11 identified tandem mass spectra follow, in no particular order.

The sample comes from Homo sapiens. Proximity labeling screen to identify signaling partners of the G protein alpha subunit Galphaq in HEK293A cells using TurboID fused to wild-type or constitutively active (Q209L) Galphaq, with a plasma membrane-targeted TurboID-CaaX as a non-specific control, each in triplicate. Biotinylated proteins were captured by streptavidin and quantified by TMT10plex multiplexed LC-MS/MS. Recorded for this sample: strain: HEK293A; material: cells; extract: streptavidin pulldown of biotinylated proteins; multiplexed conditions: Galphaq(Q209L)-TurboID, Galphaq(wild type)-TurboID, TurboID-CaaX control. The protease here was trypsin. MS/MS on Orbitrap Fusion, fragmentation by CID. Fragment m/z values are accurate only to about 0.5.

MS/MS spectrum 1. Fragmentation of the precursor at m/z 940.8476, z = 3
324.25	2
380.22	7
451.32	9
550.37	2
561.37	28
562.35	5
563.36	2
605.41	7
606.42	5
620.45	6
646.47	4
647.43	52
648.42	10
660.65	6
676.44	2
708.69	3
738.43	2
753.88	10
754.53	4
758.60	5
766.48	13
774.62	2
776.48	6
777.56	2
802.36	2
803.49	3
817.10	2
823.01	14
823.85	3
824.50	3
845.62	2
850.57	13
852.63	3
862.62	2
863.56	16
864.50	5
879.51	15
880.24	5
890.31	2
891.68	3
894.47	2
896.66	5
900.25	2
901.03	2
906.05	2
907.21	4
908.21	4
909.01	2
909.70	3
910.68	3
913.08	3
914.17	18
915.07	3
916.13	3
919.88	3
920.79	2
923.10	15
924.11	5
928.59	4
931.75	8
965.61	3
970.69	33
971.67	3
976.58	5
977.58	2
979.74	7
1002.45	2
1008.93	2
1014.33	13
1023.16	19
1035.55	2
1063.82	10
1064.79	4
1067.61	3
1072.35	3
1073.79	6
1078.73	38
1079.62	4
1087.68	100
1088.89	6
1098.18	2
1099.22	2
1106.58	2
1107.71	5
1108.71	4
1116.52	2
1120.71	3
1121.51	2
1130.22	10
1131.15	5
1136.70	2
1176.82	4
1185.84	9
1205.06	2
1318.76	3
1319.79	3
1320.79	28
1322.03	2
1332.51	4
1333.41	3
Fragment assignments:
* 1087.68 = b16^2+
* 647.43 = y3
* 1078.73 = b16-18^2+
* 970.69 = b14-18^2+
* 1023.16 = b15^2+
* 914.17 = b13-18^2+
* 863.56 = y5
* 879.51 = b12^2+
* 923.10 = b13^2+
* 823.01 = b11^2+
* 1014.33 = b15-18^2+
* 766.48 = b10^2+
* 648.42 = y3 isotope
* 1063.82 = y7
* 1185.84 = b18^2+
* 451.32 = y1
* 776.48 = y4
* 864.50 = y5 isotope
* 976.58 = y6
* 1064.79 = y7 isotope
* 1067.61 = y16^2+
* 550.37 = y2
* 977.58 = y6 isotope
* 777.56 = y4 isotope
What it could be:
* [TMTpro]-REPENEEEVDILSLSEPVK[TMTpro]	0.99
Precursor error: +5.7 ppm

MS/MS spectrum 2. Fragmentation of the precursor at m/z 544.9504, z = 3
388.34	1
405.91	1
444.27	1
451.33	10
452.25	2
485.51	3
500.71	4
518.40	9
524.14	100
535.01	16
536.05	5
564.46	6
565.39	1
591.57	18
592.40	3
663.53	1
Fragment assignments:
* 451.33 = y1
* 564.46 = y2
* 452.25 = y1 isotope
* 565.39 = y2 isotope
What it could be:
* [TMTpro]-QDDC[Carbamidomethyl]M[Oxidation]VLK[TMTpro]	0.98
Precursor error: -13.1 ppm

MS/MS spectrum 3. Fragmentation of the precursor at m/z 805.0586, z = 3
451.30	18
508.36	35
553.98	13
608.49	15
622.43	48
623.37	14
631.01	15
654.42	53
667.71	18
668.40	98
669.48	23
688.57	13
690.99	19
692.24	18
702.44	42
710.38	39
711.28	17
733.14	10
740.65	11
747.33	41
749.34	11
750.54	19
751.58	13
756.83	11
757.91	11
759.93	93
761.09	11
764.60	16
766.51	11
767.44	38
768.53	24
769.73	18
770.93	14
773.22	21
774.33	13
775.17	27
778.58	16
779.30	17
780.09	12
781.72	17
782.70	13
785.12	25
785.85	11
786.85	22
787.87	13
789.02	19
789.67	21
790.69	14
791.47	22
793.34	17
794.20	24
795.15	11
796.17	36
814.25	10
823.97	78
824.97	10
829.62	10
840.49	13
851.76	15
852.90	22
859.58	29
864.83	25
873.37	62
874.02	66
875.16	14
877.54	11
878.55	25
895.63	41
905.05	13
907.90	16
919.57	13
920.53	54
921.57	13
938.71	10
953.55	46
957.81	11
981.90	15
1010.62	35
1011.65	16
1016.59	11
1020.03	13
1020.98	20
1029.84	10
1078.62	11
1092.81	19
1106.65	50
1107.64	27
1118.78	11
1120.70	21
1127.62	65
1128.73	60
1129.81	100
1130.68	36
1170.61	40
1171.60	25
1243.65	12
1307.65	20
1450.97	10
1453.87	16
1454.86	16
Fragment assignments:
* 668.40 = y3
* 759.93 = b10^2+
* 823.97 = b11^2+
* 873.37 = b12^2+
* 920.53 = b6
* 654.42 = y8^2+
* 1106.65 = b7
* 622.43 = b8^2+
* 953.55 = b13^2+
* 702.44 = b9^2+
* 747.33 = y9^2+
* 895.63 = y5
* 1170.61 = y7
* 710.38 = b4
* 767.44 = y4
* 508.36 = y2
* 1010.62 = y6
* 1107.64 = b7 isotope
* 1171.60 = y7 isotope
* 878.55 = y5-17
* 768.53 = y4 isotope
* 669.48 = y3 isotope
* 1307.65 = y8
* 451.30 = y1
* 711.28 = b4 isotope
* 981.90 = b14^2+
* 553.98 = b7^2+
* 921.57 = b6 isotope
* 1243.65 = b8
* 877.54 = y5-18
What it could be:
* [TMTpro]-SC[Carbamidomethyl]ASPLWHC[Carbamidomethyl]DQVC[Carbamidomethyl]GK[TMTpro]	0.99
Precursor error: -3.9 ppm

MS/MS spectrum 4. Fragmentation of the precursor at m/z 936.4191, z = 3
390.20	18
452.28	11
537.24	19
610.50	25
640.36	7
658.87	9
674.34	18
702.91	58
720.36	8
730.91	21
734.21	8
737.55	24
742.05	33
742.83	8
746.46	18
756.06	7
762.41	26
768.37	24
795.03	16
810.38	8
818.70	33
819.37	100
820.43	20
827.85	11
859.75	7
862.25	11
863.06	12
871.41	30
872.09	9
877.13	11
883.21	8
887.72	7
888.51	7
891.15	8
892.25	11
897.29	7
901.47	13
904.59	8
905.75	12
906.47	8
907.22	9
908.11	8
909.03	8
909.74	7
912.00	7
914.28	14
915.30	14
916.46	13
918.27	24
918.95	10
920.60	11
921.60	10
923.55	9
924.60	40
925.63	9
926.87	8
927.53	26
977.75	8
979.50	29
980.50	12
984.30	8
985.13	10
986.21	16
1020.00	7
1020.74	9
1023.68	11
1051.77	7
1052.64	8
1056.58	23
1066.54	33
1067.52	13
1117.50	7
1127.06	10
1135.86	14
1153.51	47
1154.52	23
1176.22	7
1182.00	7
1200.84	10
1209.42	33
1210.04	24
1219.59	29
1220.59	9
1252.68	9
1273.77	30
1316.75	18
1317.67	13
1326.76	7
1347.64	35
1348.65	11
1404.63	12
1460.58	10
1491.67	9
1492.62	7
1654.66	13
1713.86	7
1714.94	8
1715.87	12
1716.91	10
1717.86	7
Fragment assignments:
* 819.37 = y7
* 1153.51 = y10
* 1347.64 = b8
* 1209.42 = b18^2+
* 1066.54 = y9
* 818.70 = b11-18^2+
* 871.41 = b12^2+
* 1273.77 = b19^2+
* 1219.59 = b7
* 979.50 = y8
* 762.41 = y6
* 737.55 = b10-18^2+
* 768.37 = b4
* 1056.58 = b6
* 1154.52 = y10 isotope
* 730.91 = y13^2+
* 820.43 = y7 isotope
* 537.24 = y4
* 746.46 = b10^2+
* 390.20 = y3
* 795.03 = y14^2+
* 1067.52 = y9 isotope
* 1654.66 = b11
* 1404.63 = b9
* 980.50 = y8 isotope
* 827.85 = b11^2+
* 1023.68 = b15^2+
* 1348.65 = b8 isotope
* 452.28 = b1
* 1460.58 = y13
* 658.87 = y11^2+
* 1220.59 = b7 isotope
* 1491.67 = b10
* 1020.74 = y17^2+
* 640.36 = b3
* 1492.62 = b10 isotope
What it could be:
* [TMTpro]-FSTQC[Carbamidomethyl]QYQGSYSSC[Carbamidomethyl]GPQFQSR	0.99
Precursor error: -1.6 ppm

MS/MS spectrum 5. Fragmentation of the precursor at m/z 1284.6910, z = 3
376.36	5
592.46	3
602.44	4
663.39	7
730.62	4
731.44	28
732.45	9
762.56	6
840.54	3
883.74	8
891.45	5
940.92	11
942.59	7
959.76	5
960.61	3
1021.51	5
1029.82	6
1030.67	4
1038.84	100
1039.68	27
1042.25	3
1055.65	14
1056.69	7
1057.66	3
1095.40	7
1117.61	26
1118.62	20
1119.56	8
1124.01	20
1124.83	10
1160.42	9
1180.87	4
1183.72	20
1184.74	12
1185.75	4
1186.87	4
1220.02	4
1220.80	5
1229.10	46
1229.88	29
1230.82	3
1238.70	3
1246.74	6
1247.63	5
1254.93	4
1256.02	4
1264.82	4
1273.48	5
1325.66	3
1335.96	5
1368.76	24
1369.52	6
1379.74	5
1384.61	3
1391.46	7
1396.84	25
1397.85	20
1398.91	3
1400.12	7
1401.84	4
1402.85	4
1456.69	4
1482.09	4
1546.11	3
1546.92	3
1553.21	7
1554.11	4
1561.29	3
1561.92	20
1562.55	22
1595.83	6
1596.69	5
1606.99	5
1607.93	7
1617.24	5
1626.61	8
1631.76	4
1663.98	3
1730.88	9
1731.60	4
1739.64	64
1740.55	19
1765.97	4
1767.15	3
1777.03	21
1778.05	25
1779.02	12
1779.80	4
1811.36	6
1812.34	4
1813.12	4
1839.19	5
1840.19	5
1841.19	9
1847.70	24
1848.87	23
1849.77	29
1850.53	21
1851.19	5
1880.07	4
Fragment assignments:
* 1038.84 = y16^2+
* 1229.10 = y20^2+
* 731.44 = b4
* 1117.61 = y10
* 1396.84 = b10
* 1778.05 = b14 isotope
* 1368.76 = b20^2+ or a10
* 1777.03 = b14
* 1118.62 = y10 isotope
* 1183.72 = b8
* 1397.85 = b10 isotope
* 1124.01 = y18^2+
* 1055.65 = b7
* 1184.74 = b8 isotope
* 732.45 = b4 isotope
* 942.59 = b6
* 663.39 = y6
* 1056.69 = b7 isotope
* 1607.93 = b12 isotope
* 762.56 = y7
* 1246.74 = y11
* 376.36 = b1
* 1606.99 = b12
* 1247.63 = y11 isotope
* 891.45 = y8
* 1379.74 = b10-17
* 1765.97 = y13
* 1264.82 = b9-18
* 1880.07 = y14
* 602.44 = b3
* 1767.15 = y13 isotope
* 1546.11 = b23^2+
* 1663.98 = b13
What it could be:
* [TMTpro]-APEEPNIQVNPLGIPVNSK[TMTpro]EPEEVATC[Carbamidomethyl]VGR	0.99
Precursor error: +3.3 ppm

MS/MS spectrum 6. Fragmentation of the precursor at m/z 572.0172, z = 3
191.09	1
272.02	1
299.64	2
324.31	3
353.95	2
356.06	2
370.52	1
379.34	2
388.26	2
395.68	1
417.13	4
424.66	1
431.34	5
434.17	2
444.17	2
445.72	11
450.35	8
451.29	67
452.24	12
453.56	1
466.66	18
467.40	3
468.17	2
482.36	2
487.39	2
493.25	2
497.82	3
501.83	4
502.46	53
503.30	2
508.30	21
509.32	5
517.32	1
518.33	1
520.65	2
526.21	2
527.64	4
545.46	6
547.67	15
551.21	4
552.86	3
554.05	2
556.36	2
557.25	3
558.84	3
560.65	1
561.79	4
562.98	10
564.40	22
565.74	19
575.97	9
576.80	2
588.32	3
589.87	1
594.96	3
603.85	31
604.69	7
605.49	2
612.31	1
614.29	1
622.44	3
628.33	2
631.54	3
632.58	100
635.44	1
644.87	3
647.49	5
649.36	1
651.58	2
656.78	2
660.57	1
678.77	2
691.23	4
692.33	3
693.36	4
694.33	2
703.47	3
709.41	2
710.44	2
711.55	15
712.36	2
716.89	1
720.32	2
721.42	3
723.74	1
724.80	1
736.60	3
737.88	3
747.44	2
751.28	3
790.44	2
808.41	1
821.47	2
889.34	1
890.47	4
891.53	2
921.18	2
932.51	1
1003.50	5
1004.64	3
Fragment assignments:
* 632.58 = b9^2+
* 451.29 = y1
* 502.46 = b7^2+
* 564.40 = y2
* 711.55 = y3
* 452.24 = y1 isotope
* 445.72 = b6^2+
* 575.97 = b8^2+
* 1003.50 = b7
* 890.47 = b6
* 497.82 = y6^2+
* 1004.64 = b7 isotope
* 588.32 = b3-17
* 891.53 = b6 isotope
* 712.36 = y3 isotope
What it could be:
* [TMTpro]-NVSDLGLFIK[TMTpro]	0.99
Precursor error: -1.4 ppm

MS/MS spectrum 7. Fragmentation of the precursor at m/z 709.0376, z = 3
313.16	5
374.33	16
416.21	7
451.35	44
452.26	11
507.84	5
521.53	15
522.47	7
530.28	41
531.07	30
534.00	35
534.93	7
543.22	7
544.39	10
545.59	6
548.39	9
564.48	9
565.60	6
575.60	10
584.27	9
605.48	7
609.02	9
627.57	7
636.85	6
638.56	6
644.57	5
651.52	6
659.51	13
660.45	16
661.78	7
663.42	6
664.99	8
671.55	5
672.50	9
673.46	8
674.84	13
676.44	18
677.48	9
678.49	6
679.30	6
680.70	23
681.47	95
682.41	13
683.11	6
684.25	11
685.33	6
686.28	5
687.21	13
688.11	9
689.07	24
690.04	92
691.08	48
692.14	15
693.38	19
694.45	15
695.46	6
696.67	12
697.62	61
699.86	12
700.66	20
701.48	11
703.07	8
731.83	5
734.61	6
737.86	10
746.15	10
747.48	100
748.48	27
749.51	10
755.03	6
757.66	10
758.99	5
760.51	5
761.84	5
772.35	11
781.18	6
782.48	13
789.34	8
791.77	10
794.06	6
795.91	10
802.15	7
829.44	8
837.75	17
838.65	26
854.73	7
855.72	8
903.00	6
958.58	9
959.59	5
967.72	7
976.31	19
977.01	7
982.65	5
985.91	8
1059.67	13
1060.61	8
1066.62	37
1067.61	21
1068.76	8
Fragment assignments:
* 747.48 = b5
* 690.04 = y11^2+
* 530.28 = b8^2+
* 1066.62 = y8
* 534.00 = y8^2+
* 748.48 = b5 isotope
* 1067.61 = y8 isotope
* 976.31 = b15^2+
* 676.44 = b4
* 1059.67 = b8
* 782.48 = y13^2+ or b12-18^2+
* 544.39 = y4
* 791.77 = b12^2+
* 677.48 = b4 isotope
* 958.58 = b7
* 584.27 = y9^2+
* 1060.61 = b8 isotope
* 416.21 = y3
* 959.59 = b7 isotope
What it could be:
* [TMTpro]-SLGNAPNTPDFYQQLR	0.98
Precursor error: -0.7 ppm

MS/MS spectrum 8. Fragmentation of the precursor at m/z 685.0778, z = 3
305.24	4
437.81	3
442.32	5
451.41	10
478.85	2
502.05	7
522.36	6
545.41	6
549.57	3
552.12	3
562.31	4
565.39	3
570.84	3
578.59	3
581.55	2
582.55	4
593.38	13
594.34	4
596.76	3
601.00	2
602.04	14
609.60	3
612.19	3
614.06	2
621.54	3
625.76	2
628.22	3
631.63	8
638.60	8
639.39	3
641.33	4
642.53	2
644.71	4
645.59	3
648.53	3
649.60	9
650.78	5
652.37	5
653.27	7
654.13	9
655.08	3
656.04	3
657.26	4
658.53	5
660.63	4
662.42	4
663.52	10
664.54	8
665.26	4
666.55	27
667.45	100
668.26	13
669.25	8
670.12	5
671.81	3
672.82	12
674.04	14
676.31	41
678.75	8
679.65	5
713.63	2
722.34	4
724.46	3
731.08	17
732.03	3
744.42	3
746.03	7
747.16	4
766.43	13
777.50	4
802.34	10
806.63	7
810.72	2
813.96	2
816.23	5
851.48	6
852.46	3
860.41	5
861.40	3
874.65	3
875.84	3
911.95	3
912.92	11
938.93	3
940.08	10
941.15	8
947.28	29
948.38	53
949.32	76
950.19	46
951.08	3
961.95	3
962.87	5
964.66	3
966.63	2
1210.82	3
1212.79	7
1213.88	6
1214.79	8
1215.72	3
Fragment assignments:
* 666.55 = b6^2+
* 731.08 = b7^2+
* 602.04 = b5^2+
* 766.43 = b8^2+
* 593.38 = y3
* 451.41 = y1
* 802.34 = b9^2+
* 851.48 = y5
* 522.36 = y2
* 442.32 = b1
* 594.34 = y3 isotope
* 874.65 = b2
* 852.46 = y5 isotope
* 964.66 = y6
What it could be:
* [TMTpro]-HK[TMTpro]QSLEEAAK[TMTpro]	0.99
Precursor error: -1.6 ppm

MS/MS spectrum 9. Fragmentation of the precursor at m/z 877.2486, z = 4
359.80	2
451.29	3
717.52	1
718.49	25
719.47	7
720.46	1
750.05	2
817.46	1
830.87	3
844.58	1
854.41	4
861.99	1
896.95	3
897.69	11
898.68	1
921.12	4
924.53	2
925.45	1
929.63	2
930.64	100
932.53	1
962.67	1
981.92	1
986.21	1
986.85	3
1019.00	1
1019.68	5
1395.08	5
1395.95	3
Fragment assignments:
* 930.64 = b20^3+
* 718.49 = y4
* 719.47 = y4 isotope
* 1395.08 = b20^2+
* 854.41 = b18^3+
* 451.29 = y1
* 750.05 = b15^3+
* 359.80 = y4^2+
What it could be:
* [TMTpro]-LYAVHQEGNK[TMTpro]NVGLDIEAEVPAVK[TMTpro]	0.90
Precursor error: -3.1 ppm

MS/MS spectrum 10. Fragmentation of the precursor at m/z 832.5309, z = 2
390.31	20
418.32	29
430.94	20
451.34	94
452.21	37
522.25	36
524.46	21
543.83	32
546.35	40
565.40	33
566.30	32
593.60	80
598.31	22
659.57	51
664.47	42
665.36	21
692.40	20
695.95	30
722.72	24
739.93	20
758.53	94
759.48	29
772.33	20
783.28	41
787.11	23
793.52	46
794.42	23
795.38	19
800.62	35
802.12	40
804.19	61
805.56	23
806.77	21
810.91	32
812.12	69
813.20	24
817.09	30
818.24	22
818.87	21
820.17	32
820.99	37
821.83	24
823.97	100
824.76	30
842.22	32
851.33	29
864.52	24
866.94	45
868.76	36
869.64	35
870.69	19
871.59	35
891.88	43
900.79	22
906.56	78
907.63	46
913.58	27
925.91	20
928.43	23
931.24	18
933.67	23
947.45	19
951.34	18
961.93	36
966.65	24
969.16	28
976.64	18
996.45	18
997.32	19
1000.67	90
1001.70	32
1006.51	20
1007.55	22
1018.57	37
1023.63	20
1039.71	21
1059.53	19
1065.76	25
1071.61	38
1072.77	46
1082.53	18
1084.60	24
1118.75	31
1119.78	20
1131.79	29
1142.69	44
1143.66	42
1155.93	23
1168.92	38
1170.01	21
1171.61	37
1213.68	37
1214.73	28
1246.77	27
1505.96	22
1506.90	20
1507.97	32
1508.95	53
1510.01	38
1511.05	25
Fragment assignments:
* 451.34 = y1
* 758.53 = b4
* 1000.67 = b6
* 906.56 = y6
* 659.57 = b3
* 907.63 = y6 isotope
* 793.52 = y5
* 1142.69 = b8
* 664.47 = y4
* 546.35 = b2
* 1071.61 = b7
* 1213.68 = b9
* 452.21 = y1 isotope
* 522.25 = y2
* 871.59 = b5
* 1001.70 = b6 isotope
* 1118.75 = y8
* 759.48 = b4 isotope
* 418.32 = b1
* 1214.73 = b9 isotope
* 1246.77 = y9
* 794.42 = y5 isotope
* 665.36 = y4 isotope
* 390.31 = a1
* 1119.78 = y8 isotope
What it could be:
* [TMTpro]-LQLVLEAAAK[TMTpro]	0.99
Precursor error: -3.4 ppm

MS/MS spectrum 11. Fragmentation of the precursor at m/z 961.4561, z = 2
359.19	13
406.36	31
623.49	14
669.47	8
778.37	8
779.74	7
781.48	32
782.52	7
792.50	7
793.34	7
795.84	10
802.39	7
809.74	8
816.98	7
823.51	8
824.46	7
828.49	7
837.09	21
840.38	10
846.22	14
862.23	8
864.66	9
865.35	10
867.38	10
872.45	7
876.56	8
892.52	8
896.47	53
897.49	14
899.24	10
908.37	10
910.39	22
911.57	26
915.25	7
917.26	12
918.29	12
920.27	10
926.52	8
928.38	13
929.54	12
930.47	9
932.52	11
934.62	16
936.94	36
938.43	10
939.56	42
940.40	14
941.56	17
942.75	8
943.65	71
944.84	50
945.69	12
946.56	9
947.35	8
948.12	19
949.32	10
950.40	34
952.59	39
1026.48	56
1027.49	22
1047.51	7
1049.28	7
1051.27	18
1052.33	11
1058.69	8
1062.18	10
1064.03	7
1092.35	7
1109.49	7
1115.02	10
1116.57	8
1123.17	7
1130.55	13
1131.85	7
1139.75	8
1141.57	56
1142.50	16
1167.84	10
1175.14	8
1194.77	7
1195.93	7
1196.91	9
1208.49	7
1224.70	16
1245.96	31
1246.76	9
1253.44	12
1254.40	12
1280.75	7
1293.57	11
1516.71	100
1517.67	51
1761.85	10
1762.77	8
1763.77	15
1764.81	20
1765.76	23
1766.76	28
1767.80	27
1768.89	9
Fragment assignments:
* 1516.71 = y12
* 1141.57 = y9
* 1026.48 = y8
* 896.47 = b5
* 1517.67 = y12 isotope
* 952.59 = precursor-18^2+
* 781.48 = b4
* 406.36 = b1
* 1027.49 = y8 isotope
* 1142.50 = y9 isotope
* 897.49 = b5 isotope
* 1130.55 = b7
* 1293.57 = b8
* 938.43 = y7-17
* 782.52 = b4 isotope
* 792.50 = y6
What it could be:
* [TMTpro]-TPYDDAYYFYGSR	0.90
Precursor error: +6.3 ppm